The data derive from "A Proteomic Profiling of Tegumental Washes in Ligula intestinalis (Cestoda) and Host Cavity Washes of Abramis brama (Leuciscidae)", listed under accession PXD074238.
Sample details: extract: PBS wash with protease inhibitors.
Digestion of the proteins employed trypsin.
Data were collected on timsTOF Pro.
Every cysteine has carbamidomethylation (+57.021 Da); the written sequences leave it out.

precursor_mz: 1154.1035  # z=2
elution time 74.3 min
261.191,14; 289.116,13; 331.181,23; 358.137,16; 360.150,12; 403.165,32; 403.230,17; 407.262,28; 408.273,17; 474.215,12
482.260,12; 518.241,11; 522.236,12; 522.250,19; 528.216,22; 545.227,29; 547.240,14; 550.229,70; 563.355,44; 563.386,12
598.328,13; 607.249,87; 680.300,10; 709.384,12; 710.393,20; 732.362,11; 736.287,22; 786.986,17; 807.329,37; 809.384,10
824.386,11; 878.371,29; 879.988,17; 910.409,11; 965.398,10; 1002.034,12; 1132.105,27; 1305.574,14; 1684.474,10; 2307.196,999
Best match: [Formyl]-YPNFGEAASKPDGLAVVGVFLK
Confidence in the match: strong
Mods: formylation on the N-terminus
Formula: C108H163N25O31
Precursor error: -1.0 ppm
Explained intensity: 77%
Backbone bonds with an ion: 11 of 21
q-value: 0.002
Precursor neutral mass: 2306.192 Da
Explained peaks:
261.191,14 (?); 289.116,13 (b2); 331.181,23 (?); 358.137,16 (?); 360.150,12 (?); 403.165,32 (b3); 403.230,17 (?); 407.262,28 (y3); 408.273,17 (?); 474.215,12 (?)
482.260,12 (?); 518.241,11 (?); 522.236,12 (a4); 522.250,19 (?); 528.216,22 (?); 545.227,29 (?); 547.240,14 (?); 550.229,70 (b4); 563.355,44 (y5); 563.386,12 (?)
598.328,13 (?); 607.249,87 (b5); 680.300,10 (?); 709.384,12 (?); 710.393,20 (?); 732.362,11 (?); 736.287,22 (b6); 786.986,17 (?); 807.329,37 (b7); 809.384,10 (?)
824.386,11 (?); 878.371,29 (b8); 879.988,17 (?); 910.409,11 (?); 965.398,10 (b9); 1002.034,12 (?); 1132.105,27 (?); 1305.574,14 (b12); 1684.474,10 (?); 2307.196,999 (precursor)